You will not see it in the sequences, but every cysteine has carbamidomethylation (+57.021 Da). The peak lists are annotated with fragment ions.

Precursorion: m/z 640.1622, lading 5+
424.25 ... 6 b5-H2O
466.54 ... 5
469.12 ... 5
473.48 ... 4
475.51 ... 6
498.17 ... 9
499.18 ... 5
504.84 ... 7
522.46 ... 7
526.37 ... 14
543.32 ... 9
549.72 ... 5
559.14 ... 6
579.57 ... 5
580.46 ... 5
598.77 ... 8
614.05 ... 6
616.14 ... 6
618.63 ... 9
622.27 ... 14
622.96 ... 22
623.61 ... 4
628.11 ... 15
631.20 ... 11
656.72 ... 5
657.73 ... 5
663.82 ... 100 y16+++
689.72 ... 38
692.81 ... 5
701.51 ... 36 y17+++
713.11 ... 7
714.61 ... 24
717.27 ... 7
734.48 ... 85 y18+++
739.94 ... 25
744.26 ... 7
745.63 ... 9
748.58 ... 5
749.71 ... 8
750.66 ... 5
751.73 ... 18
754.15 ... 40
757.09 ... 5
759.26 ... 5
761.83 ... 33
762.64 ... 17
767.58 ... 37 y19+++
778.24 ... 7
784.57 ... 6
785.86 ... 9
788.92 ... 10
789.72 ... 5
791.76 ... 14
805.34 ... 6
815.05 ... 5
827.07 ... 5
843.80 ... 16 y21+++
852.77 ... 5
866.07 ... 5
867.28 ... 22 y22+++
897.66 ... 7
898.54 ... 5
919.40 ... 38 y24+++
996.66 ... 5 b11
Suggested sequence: AGITVGVADIVVLPDK[Label:13C(6)15N(2)]QQILDEHEK[Label:13C(6)15N(2)]LVDR[Label:13C(6)15N(4)], probability 98%
PTMs: a heavy SILAC label on K16, a heavy SILAC label on K25 and a heavy SILAC label on R29
Chemical formula: C122[13C]18H236N30[15N]8O45
Share of listed intensity explained: 39%
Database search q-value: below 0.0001
Precursor neutral mass: 3195.775 Da
Order taken from the database: A1-V5, G6-V7, D9-I10, P14-R29

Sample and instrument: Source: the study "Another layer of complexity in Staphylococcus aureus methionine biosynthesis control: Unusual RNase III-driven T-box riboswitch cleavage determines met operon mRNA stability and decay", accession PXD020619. Organism of origin: Staphylococcus aureus subsp. aureus str. Newman. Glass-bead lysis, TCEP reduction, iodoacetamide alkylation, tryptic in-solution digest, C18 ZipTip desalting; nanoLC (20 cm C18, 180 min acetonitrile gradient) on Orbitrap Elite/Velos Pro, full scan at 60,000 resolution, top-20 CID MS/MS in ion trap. Enzymatic digestion was performed using trypsin. Fragmentation type: CID. The fragment scans are low resolution (about ±0.5 m/z).